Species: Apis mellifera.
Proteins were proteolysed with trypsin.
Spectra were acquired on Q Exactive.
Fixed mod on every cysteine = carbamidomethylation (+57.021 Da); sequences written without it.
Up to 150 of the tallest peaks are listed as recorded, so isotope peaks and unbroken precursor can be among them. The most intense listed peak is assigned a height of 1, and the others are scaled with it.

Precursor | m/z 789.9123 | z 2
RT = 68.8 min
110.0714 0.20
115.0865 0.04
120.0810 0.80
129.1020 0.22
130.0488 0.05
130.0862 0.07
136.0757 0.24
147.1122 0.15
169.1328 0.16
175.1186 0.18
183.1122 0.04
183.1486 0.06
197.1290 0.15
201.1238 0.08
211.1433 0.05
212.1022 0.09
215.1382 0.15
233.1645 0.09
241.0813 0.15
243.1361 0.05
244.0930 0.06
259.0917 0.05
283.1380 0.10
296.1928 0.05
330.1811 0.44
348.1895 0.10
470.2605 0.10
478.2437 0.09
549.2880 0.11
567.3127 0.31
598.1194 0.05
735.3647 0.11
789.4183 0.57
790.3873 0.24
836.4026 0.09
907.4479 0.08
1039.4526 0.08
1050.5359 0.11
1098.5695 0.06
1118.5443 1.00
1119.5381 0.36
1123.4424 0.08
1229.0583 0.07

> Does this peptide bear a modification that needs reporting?
No modification to report.

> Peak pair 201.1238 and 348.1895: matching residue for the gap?
The gap comes to 147.0657. The residue that fits is phenylalanine (F), residue mass 147.0684.

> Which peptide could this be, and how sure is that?
LSFLPNATWAETTK
Confidence: secure
Competing matches: nothing close

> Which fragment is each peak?
120.0810 is F immonium, 129.1020 is y1-H2O, 130.0862 is y1-NH3, 147.1122 is y1, 183.1122 is b2-H2O, 183.1486 is internal LP-CO, 201.1238 is b2, 211.1433 is internal LP, 212.1022 is internal PN, 283.1380 is internal PNA, 330.1811 is b3-H2O, 348.1895 is b3, 478.2437 is y4, 549.2880 is y5, 735.3647 is y6, 836.4026 is y7, 907.4479 is y8, 1118.5443 is y10, 1119.5381 is y10 13C